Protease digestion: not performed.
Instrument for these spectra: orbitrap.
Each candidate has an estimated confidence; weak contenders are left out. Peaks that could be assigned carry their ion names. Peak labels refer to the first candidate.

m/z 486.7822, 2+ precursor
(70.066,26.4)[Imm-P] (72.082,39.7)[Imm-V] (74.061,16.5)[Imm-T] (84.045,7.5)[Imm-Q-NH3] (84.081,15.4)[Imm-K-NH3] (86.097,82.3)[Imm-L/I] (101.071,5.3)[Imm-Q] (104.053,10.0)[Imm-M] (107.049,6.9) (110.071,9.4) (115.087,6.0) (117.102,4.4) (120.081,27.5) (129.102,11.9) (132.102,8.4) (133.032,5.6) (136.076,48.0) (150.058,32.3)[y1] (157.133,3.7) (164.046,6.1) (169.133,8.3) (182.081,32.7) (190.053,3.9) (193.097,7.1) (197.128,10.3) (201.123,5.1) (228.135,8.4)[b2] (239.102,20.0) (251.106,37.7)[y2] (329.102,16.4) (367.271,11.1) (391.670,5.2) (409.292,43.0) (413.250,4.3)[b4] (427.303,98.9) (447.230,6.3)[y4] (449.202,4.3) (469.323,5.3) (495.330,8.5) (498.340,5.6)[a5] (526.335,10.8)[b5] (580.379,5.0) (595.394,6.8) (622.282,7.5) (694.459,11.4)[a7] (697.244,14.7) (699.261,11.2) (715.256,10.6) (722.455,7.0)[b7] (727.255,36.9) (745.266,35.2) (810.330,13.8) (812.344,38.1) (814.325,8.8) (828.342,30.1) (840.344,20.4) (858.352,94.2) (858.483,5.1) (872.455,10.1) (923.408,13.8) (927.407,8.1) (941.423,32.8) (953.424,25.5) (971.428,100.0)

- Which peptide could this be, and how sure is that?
  VQKGIPVTM - confident

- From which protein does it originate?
  E3 ubiquitin-protein ligase RNF149 (RNF149, Q8NC42), residues 175 to 183.

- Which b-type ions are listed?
  b2, b4, b5 and b7.